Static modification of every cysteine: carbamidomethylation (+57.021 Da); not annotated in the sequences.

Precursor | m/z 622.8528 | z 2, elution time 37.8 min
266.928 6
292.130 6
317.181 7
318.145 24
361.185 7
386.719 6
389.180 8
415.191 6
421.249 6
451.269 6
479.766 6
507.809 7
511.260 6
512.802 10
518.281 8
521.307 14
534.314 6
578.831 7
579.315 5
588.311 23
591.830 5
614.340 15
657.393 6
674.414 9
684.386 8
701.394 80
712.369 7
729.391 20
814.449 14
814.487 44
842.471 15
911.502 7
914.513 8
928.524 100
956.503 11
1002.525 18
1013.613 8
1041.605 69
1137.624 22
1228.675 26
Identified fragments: [(292.13, "GYA internal"), (317.18, "y3"), (318.15, "PGY internal"), (389.18, "APGY internal"), (521.31, "b10(2+)"), (588.31, "b6"), (614.34, "precursor-NH3(2+)"), (657.39, "y6"), (701.39, "b7"), (814.49, "b8"), (911.50, "b9-NH3"), (928.52, "b9"), (1013.61, "a10"), (1041.61, "b10")]
Candidate sequences:
- KAPGYAILNLNA [85%]
Error: -1.1 ppm
Share of listed intensity explained: 62%
Bond coverage: 5 of 11
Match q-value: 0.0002
Protein: TonB dependent receptor (CCNA_03615, A0A0H3CDK2)
Location: 620-631
Species: Caulobacter vibrioides
Neutral mass: 1243.691 Da
Residues the ladder does not order: K1-A6, N11-A12

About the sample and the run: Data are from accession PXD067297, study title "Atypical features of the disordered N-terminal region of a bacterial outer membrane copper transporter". The sample derives from Caulobacter vibrioides NA1000. Recorded for this sample: strain: NA1000; medium: PYE. The protease here was trypsin. Which instrument? timsTOF Pro.